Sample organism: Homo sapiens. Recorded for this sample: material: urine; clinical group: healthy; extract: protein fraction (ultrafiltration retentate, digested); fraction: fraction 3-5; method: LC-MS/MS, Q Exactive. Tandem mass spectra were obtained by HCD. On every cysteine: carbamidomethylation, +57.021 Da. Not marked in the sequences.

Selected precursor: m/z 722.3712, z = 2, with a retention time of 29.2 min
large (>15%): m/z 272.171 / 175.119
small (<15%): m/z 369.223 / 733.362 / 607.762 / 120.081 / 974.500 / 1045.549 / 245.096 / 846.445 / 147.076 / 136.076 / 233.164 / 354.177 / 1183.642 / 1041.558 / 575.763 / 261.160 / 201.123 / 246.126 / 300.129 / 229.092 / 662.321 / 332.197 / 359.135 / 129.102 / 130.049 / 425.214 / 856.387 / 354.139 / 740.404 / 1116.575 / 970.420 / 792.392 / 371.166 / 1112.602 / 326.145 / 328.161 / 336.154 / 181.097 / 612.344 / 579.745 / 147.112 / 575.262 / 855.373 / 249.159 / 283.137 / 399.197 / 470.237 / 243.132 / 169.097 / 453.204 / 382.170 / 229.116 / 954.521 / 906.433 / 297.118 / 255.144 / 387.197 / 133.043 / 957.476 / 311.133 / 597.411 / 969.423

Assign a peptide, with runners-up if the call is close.
VGGNAAQLAQFDPR (near certain, 99%)

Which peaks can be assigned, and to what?
272.17 (y2) | 175.12 (y1) | 733.36 (y6) | 120.08 (immonium F) | 974.50 (y8) | 1045.55 (y9) | 846.45 (y7) | 300.13 (int GGNA) | 229.09 (int GGN) | 662.32 (y5) | 129.10 (a2) | 1116.58 (y10) | 328.16 (b4) | 399.20 (b5) | 470.24 (b6) | 453.20 (b6-NH3) | 382.17 (b5-NH3) | 255.14 (y2-NH3) | 387.20 (y3) | 957.48 (y8-NH3) | 311.13 (b4-NH3)

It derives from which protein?
Glycerol-3-phosphate dehydrogenase [NAD(+)], cytoplasmic (GPD1, P21695), residues 22 to 35.

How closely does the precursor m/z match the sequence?
Calculated m/z: 722.3706; error: +0.8 ppm.

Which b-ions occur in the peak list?
b4, b5 and b6.